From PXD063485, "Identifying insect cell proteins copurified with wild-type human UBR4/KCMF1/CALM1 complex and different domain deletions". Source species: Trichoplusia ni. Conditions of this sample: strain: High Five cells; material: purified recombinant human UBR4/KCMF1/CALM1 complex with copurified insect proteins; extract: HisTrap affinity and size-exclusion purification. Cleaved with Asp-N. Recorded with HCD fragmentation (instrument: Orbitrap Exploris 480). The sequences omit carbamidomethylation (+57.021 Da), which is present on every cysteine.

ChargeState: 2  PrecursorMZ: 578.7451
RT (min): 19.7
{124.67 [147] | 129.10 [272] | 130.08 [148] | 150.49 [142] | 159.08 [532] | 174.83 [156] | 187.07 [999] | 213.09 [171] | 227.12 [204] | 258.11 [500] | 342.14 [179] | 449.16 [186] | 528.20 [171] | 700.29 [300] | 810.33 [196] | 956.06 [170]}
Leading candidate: DAAAQTADADHA (99%)
PTMs: none
Chemical formula: C45H69N15O21
Calculated monoisotopic mass: 1155.4792 Da
Backbone bonds with an ion: 6 of 11
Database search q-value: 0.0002
Source protein: Blastoderm-specific protein 25D-like (LOC113497205, A0A7E5VVY2)
Protein positions: 641-652
Taxon: Trichoplusia ni
Precursor neutral mass: 1155.476 Da
Residues the ladder does not order: D1-A2, A4-Q5, T6-A7, D8-A9, H11-A12
Assigned peaks:
159.08,a2
187.07,b2
227.12,y2
258.11,b3
342.14,y3
528.20,y5
700.29,y7
810.33,y8-H2O